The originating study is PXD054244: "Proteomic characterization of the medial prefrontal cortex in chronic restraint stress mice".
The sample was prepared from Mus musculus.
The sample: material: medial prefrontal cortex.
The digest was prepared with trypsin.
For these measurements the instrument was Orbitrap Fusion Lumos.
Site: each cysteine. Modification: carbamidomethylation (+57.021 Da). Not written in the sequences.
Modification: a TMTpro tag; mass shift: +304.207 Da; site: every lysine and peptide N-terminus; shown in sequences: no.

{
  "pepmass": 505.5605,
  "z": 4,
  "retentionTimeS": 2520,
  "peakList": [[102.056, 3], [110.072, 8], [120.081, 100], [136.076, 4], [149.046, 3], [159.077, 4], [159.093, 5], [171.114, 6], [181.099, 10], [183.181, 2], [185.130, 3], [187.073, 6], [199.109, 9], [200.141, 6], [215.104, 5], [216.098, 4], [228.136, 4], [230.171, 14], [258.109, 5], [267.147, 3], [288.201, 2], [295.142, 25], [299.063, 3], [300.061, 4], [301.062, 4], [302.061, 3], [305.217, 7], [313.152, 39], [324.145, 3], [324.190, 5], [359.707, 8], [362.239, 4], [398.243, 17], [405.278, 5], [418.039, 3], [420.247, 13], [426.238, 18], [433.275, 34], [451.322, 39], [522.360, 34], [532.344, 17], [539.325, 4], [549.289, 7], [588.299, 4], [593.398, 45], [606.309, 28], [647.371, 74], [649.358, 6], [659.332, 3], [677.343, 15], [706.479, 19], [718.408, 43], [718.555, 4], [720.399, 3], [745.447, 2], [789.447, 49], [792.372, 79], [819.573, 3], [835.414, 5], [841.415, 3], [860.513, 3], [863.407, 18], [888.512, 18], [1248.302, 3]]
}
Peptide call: GAVDAAVPTNIIAAK (99%)
Elemental formula: C78[13C]14H157N19[15N]4O26
Monoisotopic mass: 2018.2021 Da
Precursor error: +5.3 ppm
From protein: V-type proton ATPase subunit H (Atp6v1h, Q8BVE3)
Observed mass: 2018.213 Da
Residues the ladder does not order: P8-N10
Explained peaks:
internal-DA-CO	159.077
internal-AV	171.114
internal-PT-H2O	181.099
internal-IA	185.130
internal-DA	187.073
internal-PT	199.109
internal-NI-CO	200.141
internal-VD	215.104
internal-TN	216.098
internal-NI	228.136
internal-DAA	258.109
internal-PTN-H2O	295.142
intact tag	305.217
internal-PTN	313.152
b1	362.239
a2	405.278
internal-PTNI	426.238
b2	433.275
y1	451.322
y2	522.360
b3	532.344
internal-PTNII	539.325
y3	593.398
b4	647.371
y4	706.479
b5	718.408
b6	789.447
y5	819.573
b7	888.512